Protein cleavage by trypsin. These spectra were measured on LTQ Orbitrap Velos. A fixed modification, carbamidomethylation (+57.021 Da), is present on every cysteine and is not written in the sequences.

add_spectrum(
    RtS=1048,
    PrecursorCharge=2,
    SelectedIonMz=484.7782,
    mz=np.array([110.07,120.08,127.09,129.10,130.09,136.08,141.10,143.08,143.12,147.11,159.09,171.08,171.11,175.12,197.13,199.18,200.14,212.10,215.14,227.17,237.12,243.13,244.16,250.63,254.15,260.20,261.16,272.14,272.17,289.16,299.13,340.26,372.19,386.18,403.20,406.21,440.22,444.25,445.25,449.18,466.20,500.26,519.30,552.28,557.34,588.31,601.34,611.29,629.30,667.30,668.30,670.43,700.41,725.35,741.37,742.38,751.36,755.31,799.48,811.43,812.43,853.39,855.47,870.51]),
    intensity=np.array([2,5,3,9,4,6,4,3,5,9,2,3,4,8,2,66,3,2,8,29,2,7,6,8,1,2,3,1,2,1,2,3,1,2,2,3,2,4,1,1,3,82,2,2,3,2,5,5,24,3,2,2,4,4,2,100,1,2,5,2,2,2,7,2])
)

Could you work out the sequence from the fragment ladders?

The precursor at m/z 484.7782, charge 2+, has a neutral mass of 967.542 Da.

Beginning at water plus a proton (19.018), read the y ions from the C-terminus:
y1 175.12: +156.10 = R
y2 289.16: +114.04 = N
y3 403.20: +114.04 = N
y4 500.26: +97.06 = P
y5 629.30: +129.04 = E
y6 742.38: +113.08 = L/I
y7 855.47: +113.09 = L/I
Gap between the last y ion and the whole peptide (MH+): 113.08 = L/I

b series, N-terminal residue first, counted from a proton (1.007):
b2 227.17: +226.16 = a mass that would fit L/I + L/I
b3 340.26: +113.09 = L/I

Match = LILEPNNR, mass (calc.) = 967.545 Da. The ladders do not distinguish L from I.

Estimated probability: 99%
Annotated peaks: 175.12 y1, 199.18 a2, 212.10 int PN, 215.14 int LE-CO, 227.17 b2, 243.13 int LE, 250.63 y4^2, 272.14 y2-NH3, 289.16 y2, 340.26 b3, 386.18 y3-NH3, 403.20 y3, 500.26 y4, 611.29 y5-H2O, 629.30 y5, 725.35 y6-NH3, 742.38 y6, 855.47 y7